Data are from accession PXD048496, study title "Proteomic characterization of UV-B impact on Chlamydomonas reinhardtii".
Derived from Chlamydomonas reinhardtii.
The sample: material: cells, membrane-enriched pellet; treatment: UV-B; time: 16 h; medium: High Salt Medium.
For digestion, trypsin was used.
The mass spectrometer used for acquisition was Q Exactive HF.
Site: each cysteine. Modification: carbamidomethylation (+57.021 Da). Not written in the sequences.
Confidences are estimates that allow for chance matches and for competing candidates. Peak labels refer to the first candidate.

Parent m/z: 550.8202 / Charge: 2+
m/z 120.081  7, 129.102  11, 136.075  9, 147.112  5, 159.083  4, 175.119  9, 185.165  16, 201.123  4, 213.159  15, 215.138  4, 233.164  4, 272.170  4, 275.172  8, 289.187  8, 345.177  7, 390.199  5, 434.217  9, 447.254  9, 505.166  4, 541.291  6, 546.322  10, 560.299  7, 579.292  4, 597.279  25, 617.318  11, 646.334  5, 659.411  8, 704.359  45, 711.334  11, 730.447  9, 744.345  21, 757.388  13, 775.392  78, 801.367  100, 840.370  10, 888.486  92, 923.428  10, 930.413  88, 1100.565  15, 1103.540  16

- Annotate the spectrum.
  y1 +K 147.112; y3 +GA 275.172; y4 +D 390.199; y6 +GI 560.299; y7 +G 617.318; y8 +S 704.359; y9 +A 775.392; y10 +I 888.486; b2 +VL 213.159; y1-H2O 129.102; y2-NH3 201.123; y9-H2O 757.388; a2 185.165

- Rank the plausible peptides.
  VLIASGGIDGAK (prob. 99%)
Further peaks fit a co-eluting peptide: TAEGFYCVR, 2+, precursor 551.75. Ions: y1 175.119; y3 434.217; y4 597.279; y5 744.345; y6 801.367; y7 930.413